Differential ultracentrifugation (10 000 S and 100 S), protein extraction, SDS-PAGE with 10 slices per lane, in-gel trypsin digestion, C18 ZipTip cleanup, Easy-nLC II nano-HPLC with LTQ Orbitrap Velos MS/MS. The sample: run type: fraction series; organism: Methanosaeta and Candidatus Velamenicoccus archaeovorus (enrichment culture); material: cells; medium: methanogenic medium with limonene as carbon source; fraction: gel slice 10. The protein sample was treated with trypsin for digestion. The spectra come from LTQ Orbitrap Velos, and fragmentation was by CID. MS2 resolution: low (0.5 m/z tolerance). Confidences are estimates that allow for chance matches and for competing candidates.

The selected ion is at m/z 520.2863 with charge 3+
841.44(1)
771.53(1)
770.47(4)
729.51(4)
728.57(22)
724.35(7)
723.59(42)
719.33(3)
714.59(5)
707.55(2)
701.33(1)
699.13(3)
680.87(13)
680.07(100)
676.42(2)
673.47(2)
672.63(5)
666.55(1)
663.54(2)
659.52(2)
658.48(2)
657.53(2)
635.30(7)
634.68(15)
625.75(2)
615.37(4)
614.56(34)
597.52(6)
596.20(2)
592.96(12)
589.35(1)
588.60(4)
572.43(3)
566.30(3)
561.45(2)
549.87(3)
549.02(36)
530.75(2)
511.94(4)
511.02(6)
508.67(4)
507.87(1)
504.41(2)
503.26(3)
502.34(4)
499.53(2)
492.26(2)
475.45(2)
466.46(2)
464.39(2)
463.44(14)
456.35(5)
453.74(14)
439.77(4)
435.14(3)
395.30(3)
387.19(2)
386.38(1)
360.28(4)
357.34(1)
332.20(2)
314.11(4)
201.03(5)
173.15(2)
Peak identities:
ion	m/z
b2	201.03
b7++	395.30
y12+++	453.74
b9-H2O++ or b4	463.44
y10++	549.02
y11++	614.56
b12++	657.53
y12++	680.07
y13++	723.59
y7	770.47
y7 M+1	771.53
Candidate sequences: {"LSMMGLRPGEQLVK": "99%"}
Formula: C67H119N19O19S2; Monoisotopic mass: 1557.8371 Da; Matched intensity: 56%; Backbone bonds with an ion: 6 of 13; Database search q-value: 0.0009; Observed mass: 1557.837 Da; Order taken from the database: G5-R7, P8-L12, V13-K14